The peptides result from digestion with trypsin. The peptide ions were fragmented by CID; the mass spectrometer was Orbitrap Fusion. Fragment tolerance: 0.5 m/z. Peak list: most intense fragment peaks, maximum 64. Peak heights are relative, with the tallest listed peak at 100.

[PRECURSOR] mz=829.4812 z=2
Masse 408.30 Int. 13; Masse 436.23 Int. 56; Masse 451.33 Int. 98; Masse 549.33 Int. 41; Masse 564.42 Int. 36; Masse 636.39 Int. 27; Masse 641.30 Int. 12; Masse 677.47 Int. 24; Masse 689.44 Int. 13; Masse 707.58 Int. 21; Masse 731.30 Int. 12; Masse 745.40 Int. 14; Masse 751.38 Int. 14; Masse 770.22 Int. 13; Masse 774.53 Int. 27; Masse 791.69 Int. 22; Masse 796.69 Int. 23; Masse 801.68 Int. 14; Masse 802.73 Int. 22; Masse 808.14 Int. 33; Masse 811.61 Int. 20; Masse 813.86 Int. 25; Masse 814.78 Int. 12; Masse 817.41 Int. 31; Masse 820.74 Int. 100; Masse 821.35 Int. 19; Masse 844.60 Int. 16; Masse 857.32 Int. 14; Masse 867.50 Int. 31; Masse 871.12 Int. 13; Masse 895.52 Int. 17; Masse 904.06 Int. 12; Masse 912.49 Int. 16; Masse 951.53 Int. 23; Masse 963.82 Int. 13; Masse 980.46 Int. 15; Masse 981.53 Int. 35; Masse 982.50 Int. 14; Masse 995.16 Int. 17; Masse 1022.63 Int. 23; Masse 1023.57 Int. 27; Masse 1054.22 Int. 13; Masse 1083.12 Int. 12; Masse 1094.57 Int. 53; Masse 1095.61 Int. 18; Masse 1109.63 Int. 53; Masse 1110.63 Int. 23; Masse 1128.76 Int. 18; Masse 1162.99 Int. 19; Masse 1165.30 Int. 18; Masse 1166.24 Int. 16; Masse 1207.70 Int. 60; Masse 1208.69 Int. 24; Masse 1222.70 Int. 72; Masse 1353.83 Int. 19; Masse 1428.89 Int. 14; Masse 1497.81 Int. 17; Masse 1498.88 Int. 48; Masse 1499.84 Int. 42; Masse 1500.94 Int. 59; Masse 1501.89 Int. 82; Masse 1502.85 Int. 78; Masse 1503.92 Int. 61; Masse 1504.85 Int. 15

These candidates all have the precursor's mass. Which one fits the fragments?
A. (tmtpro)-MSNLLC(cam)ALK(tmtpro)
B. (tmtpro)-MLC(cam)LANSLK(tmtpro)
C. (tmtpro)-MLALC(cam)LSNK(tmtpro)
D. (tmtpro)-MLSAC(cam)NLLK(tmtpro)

D, sequence (tmtpro)-MLSAC(cam)NLLK(tmtpro). Matched b and y ions per candidate: 7 for A, 8 for B, 6 for C and 16 for D.

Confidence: firm
Explained peaks: 451.33 -> y1 | 564.42 -> y2 | 677.47 -> y3 | 951.53 -> y5 | 1022.63 -> y6 | 1109.63 -> y7 | 1222.70 -> y8 | 436.23 -> b1 | 549.33 -> b2 | 636.39 -> b3 | 867.50 -> b5 | 981.53 -> b6 | 1094.57 -> b7 | 1207.70 -> b8 | 774.53 -> y4-NH3 | 689.44 -> b4-H2O | 408.30 -> a1 | 820.74 -> precursor-H2O++ | 982.50 -> b6 13C | 1095.61 -> b7 13C | 1110.63 -> y7 13C | 1208.69 -> b8 13C